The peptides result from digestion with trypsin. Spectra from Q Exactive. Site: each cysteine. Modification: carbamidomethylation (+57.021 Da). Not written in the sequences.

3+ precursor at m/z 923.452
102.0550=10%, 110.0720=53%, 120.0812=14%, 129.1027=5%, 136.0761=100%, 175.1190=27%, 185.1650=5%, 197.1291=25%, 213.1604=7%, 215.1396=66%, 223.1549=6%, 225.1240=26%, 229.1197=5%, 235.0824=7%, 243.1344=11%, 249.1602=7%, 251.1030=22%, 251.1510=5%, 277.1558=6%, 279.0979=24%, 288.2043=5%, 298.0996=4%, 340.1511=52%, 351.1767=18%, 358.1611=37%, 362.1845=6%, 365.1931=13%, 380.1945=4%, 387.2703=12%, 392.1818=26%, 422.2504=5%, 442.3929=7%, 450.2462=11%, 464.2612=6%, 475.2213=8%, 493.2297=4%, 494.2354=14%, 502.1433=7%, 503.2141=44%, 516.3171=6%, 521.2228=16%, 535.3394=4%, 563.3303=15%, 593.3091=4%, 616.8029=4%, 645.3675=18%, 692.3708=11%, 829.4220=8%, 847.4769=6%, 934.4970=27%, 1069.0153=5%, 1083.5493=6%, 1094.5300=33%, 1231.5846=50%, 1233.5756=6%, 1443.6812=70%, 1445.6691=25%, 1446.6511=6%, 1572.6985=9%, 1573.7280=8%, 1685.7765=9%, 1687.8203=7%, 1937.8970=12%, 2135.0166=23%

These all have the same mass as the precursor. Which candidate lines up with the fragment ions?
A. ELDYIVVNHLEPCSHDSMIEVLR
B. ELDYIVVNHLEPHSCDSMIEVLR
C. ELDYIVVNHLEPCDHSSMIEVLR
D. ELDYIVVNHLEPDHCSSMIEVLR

Candidate D.

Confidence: 0.99
Peak annotations: 102.0550 -> a1, 110.0720 -> imm(H), 136.0761 -> imm(Y), 175.1190 -> y1, 185.1650 -> IV-CO internal, 213.1604 -> IV internal, 215.1396 -> a2, 223.1549 -> HL-CO internal, 225.1240 -> b2-H2O, 229.1197 -> LD internal, 243.1344 -> b2, 249.1602 -> YI-CO internal, 251.1030 -> DY-CO internal, 251.1510 -> HL internal, 277.1558 -> YI internal, 279.0979 -> DY internal, 288.2043 -> y2, 340.1511 -> b3-H2O, 351.1767 -> VNH internal, 358.1611 -> b3, 362.1845 -> HLE-H2O internal, 365.1931 -> NHL internal, 380.1945 -> HLE internal, 387.2703 -> y3, 392.1818 -> LDY internal, 450.2462 -> VVNH internal, 464.2612 -> VNHL internal, 493.2297 -> a4, 494.2354 -> NHLE internal, 503.2141 -> b4-H2O, 516.3171 -> y4, 521.2228 -> b4, 847.4769 -> y7, 934.4970 -> y8, 1083.5493 -> b9, 1094.5300 -> y9, 1231.5846 -> y10, 1443.6812 -> y12, 1572.6985 -> y13, 1685.7765 -> y14, 2135.0166 -> y18